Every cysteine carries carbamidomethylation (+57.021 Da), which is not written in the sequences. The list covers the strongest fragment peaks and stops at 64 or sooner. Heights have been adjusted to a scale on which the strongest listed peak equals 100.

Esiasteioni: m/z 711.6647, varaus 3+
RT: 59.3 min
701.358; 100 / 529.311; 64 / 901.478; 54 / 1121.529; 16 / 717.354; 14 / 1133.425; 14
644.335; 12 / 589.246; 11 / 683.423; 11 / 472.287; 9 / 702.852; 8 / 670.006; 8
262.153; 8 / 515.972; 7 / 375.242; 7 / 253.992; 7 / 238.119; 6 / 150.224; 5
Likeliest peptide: SSSGSEHSTEGSVSLGDGPLSR, very likely
PTMs: none
Elemental formula: C84H137N27O38
Precursor mass error: +4.9 ppm
Intensity explained: 74%
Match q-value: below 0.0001
Neutral mass: 2131.972 Da
Order not fixed by the main ion series: S1-S12, S14-L15, S21-R22
What each peak is: y2 at 262.153; y3 at 375.242; y4 at 472.287; y5 at 529.311; y6 at 644.335; y7 at 701.358; y9 at 901.478; b12 at 1133.425

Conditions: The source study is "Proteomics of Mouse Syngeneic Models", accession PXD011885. Organism: Mus musculus. The sample: strain: A20; tumor type: B cell lymphoma; extract: membrane-enriched fraction. Proteins were subjected to digestion with trypsin. The mass spectrometer used was Q Exactive, with HCD as the fragmentation method.